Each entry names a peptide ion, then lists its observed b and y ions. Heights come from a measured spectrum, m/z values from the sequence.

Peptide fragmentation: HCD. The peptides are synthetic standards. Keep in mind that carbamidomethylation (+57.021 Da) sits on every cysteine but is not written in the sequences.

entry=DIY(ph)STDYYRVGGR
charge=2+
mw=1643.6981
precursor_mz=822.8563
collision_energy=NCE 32
Product m/z	abundance	assignment
175.119	100	y1
229.118	110	b2
232.140	50	y2
289.162	240	y3
354.201	30	y6(2+)
388.230	200	y4
435.733	999	y7(2+)
472.148	190	b3
493.246	150	y8(2+)
543.770	170	y9(2+)
544.331	70	y5
559.180	40	b4
587.286	420	y10(2+)
660.228	10	b5
707.395	100	y6
708.801	260	y11(2+)
765.343	849	y12(2+)
775.255	80	b6
870.458	200	y7
938.318	10	b7
985.485	40	y8
1086.533	20	y9
1173.565	20	y10
1257.482	70	b9
1356.551	70	b10
1413.572	20	b11
1416.594	40	y11
1470.594	30	b12

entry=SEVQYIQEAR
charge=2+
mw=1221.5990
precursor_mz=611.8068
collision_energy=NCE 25
Product m/z	abundance	assignment
175.119	60	y1
217.082	789	b2
246.156	100	y2
316.150	270	b3
375.199	140	y3
444.209	150	b4
454.235	100	y7(2+)
503.257	390	y4
503.769	260	y8(2+)
607.272	130	b5
616.341	519	y5
720.356	50	b6
779.405	999	y6
848.415	10	b7
907.463	709	y7
977.457	10	b8
1006.532	270	y8

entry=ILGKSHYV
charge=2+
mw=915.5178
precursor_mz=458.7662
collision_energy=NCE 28
Product m/z	abundance	assignment
118.086	70	y1
227.175	180	b2
281.150	110	y2
318.695	30	b6(2+)
345.682	90	y6(2+)
400.227	60	b7(2+)
402.224	340	y7(2+)
418.208	80	y3
505.241	80	y4
633.336	50	y5
636.383	150	b6
690.357	999	y6
803.441	450	y7